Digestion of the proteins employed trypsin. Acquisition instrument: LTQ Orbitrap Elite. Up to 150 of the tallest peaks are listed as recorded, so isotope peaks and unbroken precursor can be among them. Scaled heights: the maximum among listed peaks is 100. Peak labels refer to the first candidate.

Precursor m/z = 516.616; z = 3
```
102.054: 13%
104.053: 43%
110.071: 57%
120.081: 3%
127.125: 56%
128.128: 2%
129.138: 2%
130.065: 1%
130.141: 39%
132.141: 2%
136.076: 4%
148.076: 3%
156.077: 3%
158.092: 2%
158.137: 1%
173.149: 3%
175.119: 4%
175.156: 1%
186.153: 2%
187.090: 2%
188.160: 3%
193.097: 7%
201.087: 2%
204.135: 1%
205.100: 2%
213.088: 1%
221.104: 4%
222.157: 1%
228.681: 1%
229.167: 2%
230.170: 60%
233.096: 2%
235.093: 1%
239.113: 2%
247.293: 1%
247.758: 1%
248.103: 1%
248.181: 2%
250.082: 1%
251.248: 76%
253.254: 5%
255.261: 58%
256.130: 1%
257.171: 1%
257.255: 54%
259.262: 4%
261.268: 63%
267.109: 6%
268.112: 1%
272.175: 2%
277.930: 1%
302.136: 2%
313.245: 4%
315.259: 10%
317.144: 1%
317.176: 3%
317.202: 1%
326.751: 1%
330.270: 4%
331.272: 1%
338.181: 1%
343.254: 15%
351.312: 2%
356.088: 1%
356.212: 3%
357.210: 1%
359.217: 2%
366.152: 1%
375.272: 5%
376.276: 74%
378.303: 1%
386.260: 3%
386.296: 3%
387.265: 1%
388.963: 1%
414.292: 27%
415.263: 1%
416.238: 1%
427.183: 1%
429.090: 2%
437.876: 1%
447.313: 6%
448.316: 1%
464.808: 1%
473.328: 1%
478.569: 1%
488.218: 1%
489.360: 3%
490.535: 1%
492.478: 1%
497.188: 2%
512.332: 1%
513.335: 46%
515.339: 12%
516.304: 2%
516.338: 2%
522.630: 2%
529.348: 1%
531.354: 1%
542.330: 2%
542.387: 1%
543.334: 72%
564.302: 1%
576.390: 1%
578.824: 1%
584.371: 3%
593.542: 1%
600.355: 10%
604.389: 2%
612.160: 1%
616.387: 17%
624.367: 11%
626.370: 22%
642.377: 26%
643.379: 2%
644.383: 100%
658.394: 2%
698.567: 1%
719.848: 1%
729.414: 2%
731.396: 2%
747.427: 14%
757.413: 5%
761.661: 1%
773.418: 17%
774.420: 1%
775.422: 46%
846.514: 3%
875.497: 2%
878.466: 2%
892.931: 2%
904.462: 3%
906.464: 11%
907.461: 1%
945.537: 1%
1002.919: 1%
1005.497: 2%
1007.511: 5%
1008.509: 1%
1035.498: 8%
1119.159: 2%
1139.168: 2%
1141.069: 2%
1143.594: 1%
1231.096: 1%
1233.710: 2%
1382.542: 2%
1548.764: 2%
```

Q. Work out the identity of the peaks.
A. 376.276 y1, 513.335 y2, 257.171 y2++, 642.377 y3, 773.418 y4, 904.462 y5, 1005.497 y6, 343.254 b1, 414.292 b2, 543.334 b3, 644.383 b4, 775.422 b5, 906.464 b6, 1035.498 b7, 624.367 y3-H2O, 626.370 b4-H2O, 757.413 b5-H2O, 315.259 a1, 386.296 a2, 616.387 a4, 747.427 a5, 878.466 a6, 1007.511 a7, 774.420 prec++, 201.087 internal AE, 205.100 internal TM-CO, 233.096 internal TM, 239.113 internal EH-CO, 267.109 internal EH, 302.136 internal AET, 102.054 E immonium, 104.053 M immonium, 110.071 H immonium, 230.170 cleaved tag, 127.125 reporter, 128.128 reporter, 129.138 reporter, 130.141 reporter, 268.112 internal EH iso1, 643.379 y3 iso1, 907.461 b6 iso1, 1008.509 a7 iso1

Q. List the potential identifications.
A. [+229.1629]-LAETMMEHK[+229.1629]
Reliability: very high, 99%